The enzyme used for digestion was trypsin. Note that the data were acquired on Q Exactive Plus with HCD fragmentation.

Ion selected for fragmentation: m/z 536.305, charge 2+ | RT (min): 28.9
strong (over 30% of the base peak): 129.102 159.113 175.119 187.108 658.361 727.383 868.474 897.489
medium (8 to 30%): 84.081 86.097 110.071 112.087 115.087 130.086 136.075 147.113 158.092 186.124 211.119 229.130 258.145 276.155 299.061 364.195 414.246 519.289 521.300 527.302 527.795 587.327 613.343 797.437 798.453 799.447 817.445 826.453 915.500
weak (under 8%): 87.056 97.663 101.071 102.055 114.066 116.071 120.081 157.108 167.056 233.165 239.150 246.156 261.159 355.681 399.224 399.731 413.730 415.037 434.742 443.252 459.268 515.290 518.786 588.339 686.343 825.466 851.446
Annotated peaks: 175.119 y1 +R, 246.156 y2 +A, 459.268 y4 +NV, 587.327 y5 +Q, 658.361 y6 +A, 443.252 y8^2 +AR, 187.108 b2 +SV, 258.145 b3 +A, 414.246 b4 +R, 613.343 b6 +AQ, 727.383 b7 +N, 364.195 b7^2, 826.453 b8 +V, 413.730 b8^2, 897.489 b9 +A, 157.108 y1-H2O, 158.092 y1-NH3, 229.130 y2-NH3, 797.437 y7-NH3, 399.224 y7-NH3^2, 868.474 y8-NH3, 434.742 y8-NH3^2, 355.681 b7-NH3^2, 159.113 a2, 798.453 a8, 527.302 precursor-H2O^2, 527.795 precursor-NH3^2, 87.056 imm(N), 101.071 imm(Q), 112.087 imm(R-NH3)
Candidates, best first:
* SVARAQNVAR	0.99
Modifications: none | Molecular formula: C43H78N18O14 | Intensity explained: 66% | Backbone bonds with an ion: 8 of 9 | Cleavage: one end was not made by the enzyme | Order taken from the database: S1-V2